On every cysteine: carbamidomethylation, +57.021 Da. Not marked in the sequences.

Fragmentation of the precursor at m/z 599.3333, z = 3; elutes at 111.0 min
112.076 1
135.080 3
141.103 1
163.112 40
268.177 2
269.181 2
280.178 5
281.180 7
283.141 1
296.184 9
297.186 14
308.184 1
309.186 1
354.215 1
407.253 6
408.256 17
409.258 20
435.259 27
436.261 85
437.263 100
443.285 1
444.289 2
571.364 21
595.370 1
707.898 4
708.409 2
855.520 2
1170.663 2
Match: GPQVPFTDVFLHGLIR
Conf.: fairly confident
Chemical formula: C85H130N22O21 | Precursor error: -0.0 ppm | Bond coverage: 5 of 15 | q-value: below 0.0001 | Protein: Valine--tRNA ligase (valS, P9WFS9) | Species: Mycobacterium tuberculosis | Order not fixed by the main ion series: G1-Q3, P5-F6, T7-V9, F10-L11, H12-R16
Fragment assignments:
707.898,y12^2+
1170.663,y10
855.520,y7
595.370,y5
283.141,b3

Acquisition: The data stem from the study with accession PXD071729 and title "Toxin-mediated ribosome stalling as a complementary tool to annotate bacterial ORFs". The specimen is from Mycobacterium tuberculosis H37Rv. Proteins were subjected to digestion with trypsin. Source instrument: Orbitrap Eclipse.